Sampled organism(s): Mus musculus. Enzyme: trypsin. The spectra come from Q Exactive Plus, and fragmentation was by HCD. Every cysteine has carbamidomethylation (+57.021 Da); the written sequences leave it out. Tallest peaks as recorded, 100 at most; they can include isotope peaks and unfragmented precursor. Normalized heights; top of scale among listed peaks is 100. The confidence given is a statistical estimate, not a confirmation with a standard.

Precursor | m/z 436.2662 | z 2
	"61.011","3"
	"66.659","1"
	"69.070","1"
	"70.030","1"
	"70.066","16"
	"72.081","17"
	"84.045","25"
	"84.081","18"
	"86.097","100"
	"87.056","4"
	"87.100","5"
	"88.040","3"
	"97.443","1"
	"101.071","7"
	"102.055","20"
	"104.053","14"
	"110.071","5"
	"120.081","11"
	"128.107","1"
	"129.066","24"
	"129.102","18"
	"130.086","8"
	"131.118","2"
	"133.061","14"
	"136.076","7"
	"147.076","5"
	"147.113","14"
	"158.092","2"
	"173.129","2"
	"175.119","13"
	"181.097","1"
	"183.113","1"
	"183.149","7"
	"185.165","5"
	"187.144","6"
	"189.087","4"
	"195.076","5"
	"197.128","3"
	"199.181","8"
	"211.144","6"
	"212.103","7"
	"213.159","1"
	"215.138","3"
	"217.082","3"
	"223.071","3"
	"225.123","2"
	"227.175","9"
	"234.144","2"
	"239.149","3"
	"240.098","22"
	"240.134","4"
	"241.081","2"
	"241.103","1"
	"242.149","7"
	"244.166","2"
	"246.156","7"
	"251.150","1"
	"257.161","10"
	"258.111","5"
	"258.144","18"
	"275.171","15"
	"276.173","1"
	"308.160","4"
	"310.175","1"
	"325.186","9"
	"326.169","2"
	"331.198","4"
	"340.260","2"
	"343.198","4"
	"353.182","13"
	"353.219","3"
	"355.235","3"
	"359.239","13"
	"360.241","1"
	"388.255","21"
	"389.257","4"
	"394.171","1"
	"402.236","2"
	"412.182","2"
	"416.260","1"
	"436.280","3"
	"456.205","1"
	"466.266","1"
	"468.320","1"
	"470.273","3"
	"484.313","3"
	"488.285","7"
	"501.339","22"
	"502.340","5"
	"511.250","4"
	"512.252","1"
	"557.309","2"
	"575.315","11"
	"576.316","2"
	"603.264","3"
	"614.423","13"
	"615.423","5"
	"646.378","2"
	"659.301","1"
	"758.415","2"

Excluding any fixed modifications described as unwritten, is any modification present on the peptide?
No, nothing to report.

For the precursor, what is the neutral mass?
First m/z − 1.00728, then × 2: 870.518 Da.

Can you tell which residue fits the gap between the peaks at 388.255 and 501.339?
Subtraction gives 113.084, which matches the residue mass of leucine or isoleucine (L/I) (113.084).

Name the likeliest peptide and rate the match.
EQILLQK (confidence 99%)

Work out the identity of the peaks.
147.113	y1
275.171	y2
388.255	y3
501.339	y4
614.423	y5
258.111	b2
129.102	y1-H2O
130.086	y1-NH3
257.161	y2-H2O
258.144	y2-NH3
484.313	y4-NH3
240.098	b2-H2O
241.081	b2-NH3
353.182	b3-H2O
466.266	b4-H2O
102.055	a1
343.198	a3
199.181	int IL-CO
227.175	int IL
242.149	int QI
340.260	int ILL
355.235	int QIL
468.320	int QILL
84.045	immonium E-H2O
84.081	immonium K-NH3
86.097	immonium L/I
101.071	immonium Q
87.100	immonium L/I iso1
241.103	b2-H2O iso1
276.173	y2 iso1
389.257	y3 iso1
502.340	y4 iso1
615.423	y5 iso1
Likely also present: DTKEEMSELAR (3+), giving y1 175.119, b2 217.082, y2 246.156, y3 359.239, y4 488.285, y5 575.315, b5 603.264